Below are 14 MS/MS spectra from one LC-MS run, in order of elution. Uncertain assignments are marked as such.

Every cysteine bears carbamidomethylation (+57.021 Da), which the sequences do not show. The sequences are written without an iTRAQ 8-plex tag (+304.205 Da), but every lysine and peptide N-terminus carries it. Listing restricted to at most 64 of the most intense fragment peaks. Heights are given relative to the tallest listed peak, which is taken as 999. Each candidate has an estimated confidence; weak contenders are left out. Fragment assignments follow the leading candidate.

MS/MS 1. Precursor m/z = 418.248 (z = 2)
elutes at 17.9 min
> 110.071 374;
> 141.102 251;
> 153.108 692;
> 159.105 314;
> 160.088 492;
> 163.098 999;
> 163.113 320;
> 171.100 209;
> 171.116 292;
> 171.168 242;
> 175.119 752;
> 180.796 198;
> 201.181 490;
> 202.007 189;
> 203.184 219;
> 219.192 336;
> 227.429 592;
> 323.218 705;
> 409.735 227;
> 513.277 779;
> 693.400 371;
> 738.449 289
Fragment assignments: none
Plausible peptides: unknown
Observed mass: 834.481 Da

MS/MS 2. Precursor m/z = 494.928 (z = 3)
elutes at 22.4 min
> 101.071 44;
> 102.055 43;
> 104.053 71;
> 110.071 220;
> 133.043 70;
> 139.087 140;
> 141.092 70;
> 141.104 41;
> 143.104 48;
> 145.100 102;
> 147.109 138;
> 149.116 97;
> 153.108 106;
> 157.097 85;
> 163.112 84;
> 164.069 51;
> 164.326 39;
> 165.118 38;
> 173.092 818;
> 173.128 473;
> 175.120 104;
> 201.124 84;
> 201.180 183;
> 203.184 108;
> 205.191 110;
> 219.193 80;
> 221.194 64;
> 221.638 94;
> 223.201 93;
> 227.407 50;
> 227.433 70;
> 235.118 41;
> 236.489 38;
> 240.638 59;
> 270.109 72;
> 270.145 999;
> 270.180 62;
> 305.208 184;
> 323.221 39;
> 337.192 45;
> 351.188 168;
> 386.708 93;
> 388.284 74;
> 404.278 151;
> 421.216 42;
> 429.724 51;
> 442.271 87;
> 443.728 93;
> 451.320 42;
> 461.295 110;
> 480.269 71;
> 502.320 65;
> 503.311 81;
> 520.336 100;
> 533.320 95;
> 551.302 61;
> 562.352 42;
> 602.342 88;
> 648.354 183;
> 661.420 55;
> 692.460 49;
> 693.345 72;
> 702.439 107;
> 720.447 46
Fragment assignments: 102.055 immonium E, 110.071 immonium H, 133.043 immonium C(cam), 175.120 y1, 240.638 y4²⁺, 404.278 b1, 480.269 y4, 533.320 b2, 551.302 y5, 648.354 y6, 693.345 b3
Plausible peptides:
1) VECAAPAPHAR, probability 80%
2) other, probability 20%
Observed mass: 1481.762 Da

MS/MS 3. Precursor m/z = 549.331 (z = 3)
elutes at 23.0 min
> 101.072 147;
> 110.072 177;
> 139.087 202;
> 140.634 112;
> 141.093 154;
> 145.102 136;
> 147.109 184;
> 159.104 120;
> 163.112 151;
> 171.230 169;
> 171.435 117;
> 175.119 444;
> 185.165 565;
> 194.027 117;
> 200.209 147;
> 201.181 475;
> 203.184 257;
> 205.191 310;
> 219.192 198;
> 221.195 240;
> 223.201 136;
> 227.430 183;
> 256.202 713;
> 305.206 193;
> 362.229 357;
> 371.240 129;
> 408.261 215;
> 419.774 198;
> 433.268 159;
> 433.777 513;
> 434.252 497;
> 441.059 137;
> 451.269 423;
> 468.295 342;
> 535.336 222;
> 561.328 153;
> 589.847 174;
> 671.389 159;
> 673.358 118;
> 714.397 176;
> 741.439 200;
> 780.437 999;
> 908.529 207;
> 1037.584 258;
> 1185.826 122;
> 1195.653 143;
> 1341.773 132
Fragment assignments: 101.072 immonium Q, 175.119 y1, 371.240 y3, 433.777 b2²⁺, 434.252 b1, 451.269 y4-NH3, 468.295 y4, 589.847 b5²⁺, 780.437 y7
Plausible peptides:
1) EKPSQPPVR, probability 70%
2) other, probability 30%
Observed mass: 1644.971 Da

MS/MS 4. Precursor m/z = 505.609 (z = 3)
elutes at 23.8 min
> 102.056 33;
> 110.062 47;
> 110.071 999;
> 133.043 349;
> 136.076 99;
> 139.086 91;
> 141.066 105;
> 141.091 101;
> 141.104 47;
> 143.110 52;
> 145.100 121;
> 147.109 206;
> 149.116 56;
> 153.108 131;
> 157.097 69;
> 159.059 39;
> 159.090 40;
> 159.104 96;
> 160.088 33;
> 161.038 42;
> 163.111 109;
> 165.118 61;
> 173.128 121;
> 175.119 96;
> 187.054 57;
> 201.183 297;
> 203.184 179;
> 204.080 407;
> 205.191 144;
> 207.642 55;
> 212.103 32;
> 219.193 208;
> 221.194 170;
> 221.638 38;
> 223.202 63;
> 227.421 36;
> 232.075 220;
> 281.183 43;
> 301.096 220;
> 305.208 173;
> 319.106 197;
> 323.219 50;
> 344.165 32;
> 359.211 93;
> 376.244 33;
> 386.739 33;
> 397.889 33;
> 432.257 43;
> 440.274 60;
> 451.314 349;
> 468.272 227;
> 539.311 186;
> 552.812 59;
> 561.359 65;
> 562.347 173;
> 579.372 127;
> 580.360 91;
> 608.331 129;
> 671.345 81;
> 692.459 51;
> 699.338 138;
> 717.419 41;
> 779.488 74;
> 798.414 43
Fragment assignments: 102.056 immonium E, 110.071 immonium H, 133.043 immonium C(cam), 136.076 immonium Y, 359.211 y3²⁺, 440.274 a1, 451.314 y1, 468.272 b1, 539.311 b2, 562.347 y2-H2O, 580.360 y2, 671.345 a3, 699.338 b3, 717.419 y3, 798.414 b4
Plausible peptides:
1) YACVHEK, probability 85%
2) other, probability 15%
Molecular formula: C53[13C]14H107N17[15N]2O18S
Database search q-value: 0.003
Observed mass: 1513.805 Da
Order not fixed by the main ion series: none

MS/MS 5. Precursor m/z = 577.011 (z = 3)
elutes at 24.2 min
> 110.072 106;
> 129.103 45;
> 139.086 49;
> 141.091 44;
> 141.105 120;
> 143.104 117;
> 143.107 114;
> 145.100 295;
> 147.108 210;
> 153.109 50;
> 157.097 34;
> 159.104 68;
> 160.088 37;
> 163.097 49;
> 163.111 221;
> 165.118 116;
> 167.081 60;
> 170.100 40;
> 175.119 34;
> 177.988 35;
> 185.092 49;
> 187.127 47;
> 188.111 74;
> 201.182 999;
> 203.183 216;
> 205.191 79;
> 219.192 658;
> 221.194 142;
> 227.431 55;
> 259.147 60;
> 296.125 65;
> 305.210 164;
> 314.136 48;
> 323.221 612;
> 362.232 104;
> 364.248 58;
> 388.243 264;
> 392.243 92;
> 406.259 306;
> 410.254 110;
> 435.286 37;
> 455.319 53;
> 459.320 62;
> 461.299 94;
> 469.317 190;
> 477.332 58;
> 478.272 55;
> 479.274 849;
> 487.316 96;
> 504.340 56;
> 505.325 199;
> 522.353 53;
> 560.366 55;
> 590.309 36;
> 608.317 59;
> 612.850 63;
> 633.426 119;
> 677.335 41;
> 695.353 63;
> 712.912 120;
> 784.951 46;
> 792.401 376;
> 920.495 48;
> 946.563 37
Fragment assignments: none
Plausible peptides: unidentified
Observed mass: 1728.011 Da

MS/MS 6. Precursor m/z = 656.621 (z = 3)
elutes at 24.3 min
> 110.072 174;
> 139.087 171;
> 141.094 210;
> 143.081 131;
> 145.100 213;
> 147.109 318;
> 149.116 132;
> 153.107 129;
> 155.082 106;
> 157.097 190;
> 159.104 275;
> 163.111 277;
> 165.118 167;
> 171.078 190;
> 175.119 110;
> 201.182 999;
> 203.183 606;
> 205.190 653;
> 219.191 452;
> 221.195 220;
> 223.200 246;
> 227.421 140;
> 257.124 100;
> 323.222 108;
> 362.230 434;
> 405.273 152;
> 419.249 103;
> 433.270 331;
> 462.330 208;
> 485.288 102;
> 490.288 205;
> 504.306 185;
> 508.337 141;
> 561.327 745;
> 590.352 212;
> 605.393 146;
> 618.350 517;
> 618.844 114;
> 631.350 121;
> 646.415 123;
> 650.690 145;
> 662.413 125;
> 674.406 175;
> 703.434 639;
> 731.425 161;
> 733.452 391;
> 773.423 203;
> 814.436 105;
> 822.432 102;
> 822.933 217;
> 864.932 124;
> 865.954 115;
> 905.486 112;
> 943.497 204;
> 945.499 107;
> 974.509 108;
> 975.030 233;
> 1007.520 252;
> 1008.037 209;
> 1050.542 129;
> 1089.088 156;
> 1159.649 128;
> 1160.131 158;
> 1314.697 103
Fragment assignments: none
Plausible peptides: no reliable match
Observed mass: 1966.841 Da

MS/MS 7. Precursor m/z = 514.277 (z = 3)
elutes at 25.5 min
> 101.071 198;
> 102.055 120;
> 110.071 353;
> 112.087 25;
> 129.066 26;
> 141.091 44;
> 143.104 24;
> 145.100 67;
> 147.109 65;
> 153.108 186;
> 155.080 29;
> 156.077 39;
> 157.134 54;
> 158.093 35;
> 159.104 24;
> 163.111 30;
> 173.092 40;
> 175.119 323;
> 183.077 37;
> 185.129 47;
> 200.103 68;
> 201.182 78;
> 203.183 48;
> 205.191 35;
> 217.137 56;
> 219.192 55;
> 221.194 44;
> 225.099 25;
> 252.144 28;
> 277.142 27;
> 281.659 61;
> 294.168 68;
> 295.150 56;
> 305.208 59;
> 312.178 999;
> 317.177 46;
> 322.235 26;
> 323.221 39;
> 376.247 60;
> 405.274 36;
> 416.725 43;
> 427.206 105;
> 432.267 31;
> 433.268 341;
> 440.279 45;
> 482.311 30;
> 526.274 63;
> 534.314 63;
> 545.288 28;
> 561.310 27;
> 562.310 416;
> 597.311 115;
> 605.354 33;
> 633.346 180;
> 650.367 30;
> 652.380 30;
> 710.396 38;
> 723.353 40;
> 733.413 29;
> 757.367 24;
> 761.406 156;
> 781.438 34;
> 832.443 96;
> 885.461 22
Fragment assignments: 101.071 immonium Q, 102.055 immonium E, 110.071 immonium H, 112.087 immonium R-NH3, 158.093 y1-NH3, 175.119 y1, 294.168 y2-H2O, 295.150 y2-NH3, 312.178 y2, 405.274 a1, 433.268 b1, 534.314 a2, 545.288 b2-NH3, 562.310 b2
Plausible peptides:
1) QEERRPEHR, probability 40%
2) other, probability 60%
Observed mass: 1539.809 Da

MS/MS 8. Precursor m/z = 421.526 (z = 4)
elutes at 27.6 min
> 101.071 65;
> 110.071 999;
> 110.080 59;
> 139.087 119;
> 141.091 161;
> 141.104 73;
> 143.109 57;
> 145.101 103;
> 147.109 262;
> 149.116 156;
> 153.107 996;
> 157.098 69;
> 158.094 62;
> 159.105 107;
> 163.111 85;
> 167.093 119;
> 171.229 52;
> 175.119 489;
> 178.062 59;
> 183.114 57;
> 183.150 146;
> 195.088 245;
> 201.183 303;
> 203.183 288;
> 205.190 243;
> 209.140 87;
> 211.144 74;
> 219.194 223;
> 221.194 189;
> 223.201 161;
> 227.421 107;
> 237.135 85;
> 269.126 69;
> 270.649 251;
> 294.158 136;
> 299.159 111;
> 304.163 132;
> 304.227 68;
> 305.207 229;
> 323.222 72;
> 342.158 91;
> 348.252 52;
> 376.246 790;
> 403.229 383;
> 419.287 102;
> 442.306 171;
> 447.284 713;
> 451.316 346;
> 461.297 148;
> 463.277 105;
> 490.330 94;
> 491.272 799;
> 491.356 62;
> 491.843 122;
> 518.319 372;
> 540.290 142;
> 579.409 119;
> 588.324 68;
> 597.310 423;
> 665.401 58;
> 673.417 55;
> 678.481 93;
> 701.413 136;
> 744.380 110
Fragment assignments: 442.306 y2²⁺, 451.316 y1, 463.277 a2, 491.272 b2, 491.843 y3²⁺, 588.324 b3, 673.417 a4, 701.413 b4
Plausible peptides:
1) DAPIVKK, probability 75%
2) other, probability 25%
Observed mass: 1682.075 Da

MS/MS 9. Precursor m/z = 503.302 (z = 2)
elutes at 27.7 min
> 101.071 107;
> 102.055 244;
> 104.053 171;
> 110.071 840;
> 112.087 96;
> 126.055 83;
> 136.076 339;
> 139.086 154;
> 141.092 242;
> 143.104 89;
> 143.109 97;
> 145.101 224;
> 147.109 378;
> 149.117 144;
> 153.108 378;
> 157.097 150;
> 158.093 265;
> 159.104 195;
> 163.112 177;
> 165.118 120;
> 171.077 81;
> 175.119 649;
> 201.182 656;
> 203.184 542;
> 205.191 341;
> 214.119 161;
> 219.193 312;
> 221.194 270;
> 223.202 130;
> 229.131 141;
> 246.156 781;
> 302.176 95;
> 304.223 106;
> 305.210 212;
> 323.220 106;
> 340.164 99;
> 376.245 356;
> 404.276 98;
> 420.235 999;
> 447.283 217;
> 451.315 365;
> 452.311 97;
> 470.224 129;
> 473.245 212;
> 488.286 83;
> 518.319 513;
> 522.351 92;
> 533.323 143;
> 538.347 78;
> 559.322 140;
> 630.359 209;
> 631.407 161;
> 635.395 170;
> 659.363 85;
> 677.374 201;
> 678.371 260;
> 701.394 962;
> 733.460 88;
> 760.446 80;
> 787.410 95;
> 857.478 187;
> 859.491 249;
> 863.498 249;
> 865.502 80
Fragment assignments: 102.055 immonium E, 112.087 immonium R-NH3, 158.093 y1-NH3, 175.119 y1, 229.131 y2-NH3, 246.156 y2, 305.210 cleaved tag, 376.245 b1, 447.283 b2, 488.286 y4, 518.319 b3, 559.322 y5, 630.359 y6, 631.407 b4, 760.446 b5
Plausible peptides:
1) AAALEAR, probability 80%
2) other, probability 20%
Observed mass: 1004.589 Da

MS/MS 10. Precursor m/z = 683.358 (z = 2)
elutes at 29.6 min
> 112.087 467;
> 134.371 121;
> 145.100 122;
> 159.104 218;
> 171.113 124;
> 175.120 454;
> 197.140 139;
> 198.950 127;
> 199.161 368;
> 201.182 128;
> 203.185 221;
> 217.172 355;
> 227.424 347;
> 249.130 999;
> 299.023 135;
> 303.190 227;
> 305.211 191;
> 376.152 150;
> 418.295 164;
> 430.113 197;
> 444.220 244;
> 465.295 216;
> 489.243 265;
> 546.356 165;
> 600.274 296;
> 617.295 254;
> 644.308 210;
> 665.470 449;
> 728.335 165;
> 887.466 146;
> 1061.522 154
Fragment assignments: none
Plausible peptides: not identified
Observed mass: 1364.701 Da

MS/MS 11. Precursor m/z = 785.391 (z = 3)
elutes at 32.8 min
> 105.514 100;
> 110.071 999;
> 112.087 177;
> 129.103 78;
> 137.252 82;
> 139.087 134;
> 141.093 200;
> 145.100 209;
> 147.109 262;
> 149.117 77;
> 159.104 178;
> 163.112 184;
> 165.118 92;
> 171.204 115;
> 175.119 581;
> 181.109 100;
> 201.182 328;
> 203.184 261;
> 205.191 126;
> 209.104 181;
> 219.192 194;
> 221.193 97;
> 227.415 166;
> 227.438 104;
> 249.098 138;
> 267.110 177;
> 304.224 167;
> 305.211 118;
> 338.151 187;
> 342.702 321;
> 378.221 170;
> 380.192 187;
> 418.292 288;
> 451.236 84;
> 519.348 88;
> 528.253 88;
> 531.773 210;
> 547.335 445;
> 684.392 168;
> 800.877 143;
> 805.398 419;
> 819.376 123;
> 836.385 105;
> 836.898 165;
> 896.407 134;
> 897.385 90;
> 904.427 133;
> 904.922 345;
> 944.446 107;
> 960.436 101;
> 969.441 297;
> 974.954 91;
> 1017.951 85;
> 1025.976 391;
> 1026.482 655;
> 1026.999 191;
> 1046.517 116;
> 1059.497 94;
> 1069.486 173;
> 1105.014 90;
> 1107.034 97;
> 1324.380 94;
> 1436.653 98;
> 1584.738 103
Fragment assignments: 110.071 immonium H, 112.087 immonium R-NH3, 175.119 y1, 305.211 cleaved tag, 342.702 b3²⁺, 378.221 b4²⁺, 418.292 b1, 519.348 a2, 528.253 y5-NH3, 531.773 b6²⁺, 547.335 b2, 684.392 b3, 805.398 y7, 904.427 y15²⁺, 960.436 y16-NH3²⁺, 1026.482 b14²⁺, 1046.517 b15-NH3²⁺
Plausible peptides:
1) LEHAFCTETRPYNQGAR, probability 75%
2) other, probability 25%
Observed mass: 2353.151 Da

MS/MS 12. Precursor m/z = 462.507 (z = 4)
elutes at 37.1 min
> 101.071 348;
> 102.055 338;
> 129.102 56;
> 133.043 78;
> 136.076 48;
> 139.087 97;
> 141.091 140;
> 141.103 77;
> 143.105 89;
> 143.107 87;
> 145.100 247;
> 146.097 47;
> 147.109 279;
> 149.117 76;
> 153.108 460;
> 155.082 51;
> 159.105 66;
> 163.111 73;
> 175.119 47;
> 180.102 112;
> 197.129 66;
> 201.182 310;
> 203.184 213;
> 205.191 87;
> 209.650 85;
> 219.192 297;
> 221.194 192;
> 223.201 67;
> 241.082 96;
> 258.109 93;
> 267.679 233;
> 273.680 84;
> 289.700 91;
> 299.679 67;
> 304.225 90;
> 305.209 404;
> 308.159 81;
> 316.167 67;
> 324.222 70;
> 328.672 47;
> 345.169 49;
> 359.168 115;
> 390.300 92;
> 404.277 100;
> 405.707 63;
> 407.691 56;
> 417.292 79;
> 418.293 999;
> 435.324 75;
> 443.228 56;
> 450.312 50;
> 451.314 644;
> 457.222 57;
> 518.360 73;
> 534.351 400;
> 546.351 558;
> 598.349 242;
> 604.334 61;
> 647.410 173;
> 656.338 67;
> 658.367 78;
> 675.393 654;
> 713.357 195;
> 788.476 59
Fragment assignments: 133.043 immonium C(cam), 359.168 b3²⁺, 407.691 b4²⁺, 451.314 y1, 457.222 b5²⁺
Plausible peptides:
1) HDCPVCLPLK, probability 25%
2) other, probability 75%
Observed mass: 1845.999 Da

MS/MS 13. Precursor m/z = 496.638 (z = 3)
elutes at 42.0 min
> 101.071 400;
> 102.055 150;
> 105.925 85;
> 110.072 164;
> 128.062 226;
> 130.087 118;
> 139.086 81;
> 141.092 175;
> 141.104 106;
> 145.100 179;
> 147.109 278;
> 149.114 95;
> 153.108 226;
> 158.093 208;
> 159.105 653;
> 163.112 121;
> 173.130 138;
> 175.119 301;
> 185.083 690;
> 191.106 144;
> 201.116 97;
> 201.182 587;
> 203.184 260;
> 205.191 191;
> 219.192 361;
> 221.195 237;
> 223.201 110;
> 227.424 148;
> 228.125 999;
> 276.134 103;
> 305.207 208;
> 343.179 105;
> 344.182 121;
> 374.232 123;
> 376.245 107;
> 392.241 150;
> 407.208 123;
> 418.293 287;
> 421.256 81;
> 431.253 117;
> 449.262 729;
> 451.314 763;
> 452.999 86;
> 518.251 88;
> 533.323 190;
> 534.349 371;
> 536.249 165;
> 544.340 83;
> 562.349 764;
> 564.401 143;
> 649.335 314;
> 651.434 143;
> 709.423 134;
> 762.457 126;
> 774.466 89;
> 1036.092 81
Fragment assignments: 101.071 immonium Q, 392.241 b1, 431.253 b2-H2O, 449.262 b2, 451.314 y1, 534.349 a3, 544.340 b3-H2O, 562.349 b3, 564.401 y2, 651.434 y3, 709.423 b4, 762.457 y4-NH3
Plausible peptides:
1) SGIFQSIK, probability 95%
Molecular formula: C54[13C]14H114N16[15N]2O18
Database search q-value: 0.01
Observed mass: 1486.892 Da
Order not fixed by the main ion series: none

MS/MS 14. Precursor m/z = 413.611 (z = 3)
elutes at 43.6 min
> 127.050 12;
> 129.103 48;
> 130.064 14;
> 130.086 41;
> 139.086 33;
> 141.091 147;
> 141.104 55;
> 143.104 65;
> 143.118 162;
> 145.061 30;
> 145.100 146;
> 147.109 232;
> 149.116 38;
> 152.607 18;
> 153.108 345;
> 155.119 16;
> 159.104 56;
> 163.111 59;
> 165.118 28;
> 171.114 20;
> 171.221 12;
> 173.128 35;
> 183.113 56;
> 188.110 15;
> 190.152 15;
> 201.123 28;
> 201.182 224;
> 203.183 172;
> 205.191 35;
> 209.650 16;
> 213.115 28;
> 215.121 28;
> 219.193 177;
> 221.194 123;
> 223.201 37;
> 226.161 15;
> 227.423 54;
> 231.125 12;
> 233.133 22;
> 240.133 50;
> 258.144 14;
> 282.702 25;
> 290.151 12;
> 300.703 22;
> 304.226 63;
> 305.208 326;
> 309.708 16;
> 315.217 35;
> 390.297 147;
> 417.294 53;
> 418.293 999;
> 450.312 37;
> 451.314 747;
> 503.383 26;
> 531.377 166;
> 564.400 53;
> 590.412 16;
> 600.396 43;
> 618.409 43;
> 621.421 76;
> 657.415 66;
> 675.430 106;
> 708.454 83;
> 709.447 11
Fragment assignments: none
Plausible peptides: no reliable match
Observed mass: 1237.811 Da

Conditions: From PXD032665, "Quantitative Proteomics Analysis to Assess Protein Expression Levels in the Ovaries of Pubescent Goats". The material is from Capra hircus. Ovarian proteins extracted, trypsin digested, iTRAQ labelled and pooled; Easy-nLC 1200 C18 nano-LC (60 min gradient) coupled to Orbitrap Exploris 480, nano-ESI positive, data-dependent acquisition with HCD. Recorded for this sample: strain: Anhui white goat; material: ovary; itraq mix: prepubertal and pubertal ovaries. enzyme=trypsin.